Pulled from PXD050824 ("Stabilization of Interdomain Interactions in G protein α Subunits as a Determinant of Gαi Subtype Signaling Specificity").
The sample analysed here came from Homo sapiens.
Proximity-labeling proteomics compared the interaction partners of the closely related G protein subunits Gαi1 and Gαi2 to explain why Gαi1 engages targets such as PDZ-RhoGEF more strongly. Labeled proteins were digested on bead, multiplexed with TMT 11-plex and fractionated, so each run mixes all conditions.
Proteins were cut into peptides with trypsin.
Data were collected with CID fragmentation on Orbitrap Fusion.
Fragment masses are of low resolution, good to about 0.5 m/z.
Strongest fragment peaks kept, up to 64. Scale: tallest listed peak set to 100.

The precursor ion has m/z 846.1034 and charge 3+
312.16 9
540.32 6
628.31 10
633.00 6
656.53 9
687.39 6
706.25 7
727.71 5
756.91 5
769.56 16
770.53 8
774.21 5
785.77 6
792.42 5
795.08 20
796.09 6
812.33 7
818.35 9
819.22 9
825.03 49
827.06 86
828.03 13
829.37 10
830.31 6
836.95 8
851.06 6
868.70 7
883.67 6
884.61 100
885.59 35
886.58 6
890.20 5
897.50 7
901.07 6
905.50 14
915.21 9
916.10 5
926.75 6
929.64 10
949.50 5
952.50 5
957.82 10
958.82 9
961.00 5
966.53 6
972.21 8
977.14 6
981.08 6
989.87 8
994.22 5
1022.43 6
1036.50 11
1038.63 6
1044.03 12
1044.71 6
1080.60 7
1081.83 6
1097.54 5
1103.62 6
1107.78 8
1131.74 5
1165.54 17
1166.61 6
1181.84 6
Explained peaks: y2 312.16 | y4 540.32 | y5 687.39 | y7 949.50 | y8 1036.50 | y9 1165.54 | y10²⁺ 633.00 | y14²⁺ 827.06 | y19²⁺ 1097.54 | b4 656.53 | b5 769.56 | b8 1038.63 | b19²⁺ 1181.84 | b9-H2O 1107.78 | y14-NH3²⁺ or y14-H2O²⁺ 818.35 | b6 or y15²⁺ 884.61 | b5 M+1 770.53 | y9 M+1 1166.61
Top hit: [TMT6plex]-ISLLLDPGSFVESDM[Oxidation]FVEHR
Match confidence: firm
Modified residues: a TMT 6/10/11-plex tag on the N-terminus and oxidation on M15
Monoisotopic mass: 2535.2882 Da
Precursor error: +0.1 ppm
Backbone bonds with an ion: 13 of 19
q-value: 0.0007
Protein match: Propionyl-CoA carboxylase beta chain, mitochondrial (PCCB, P05166)
Protein's organism: Homo sapiens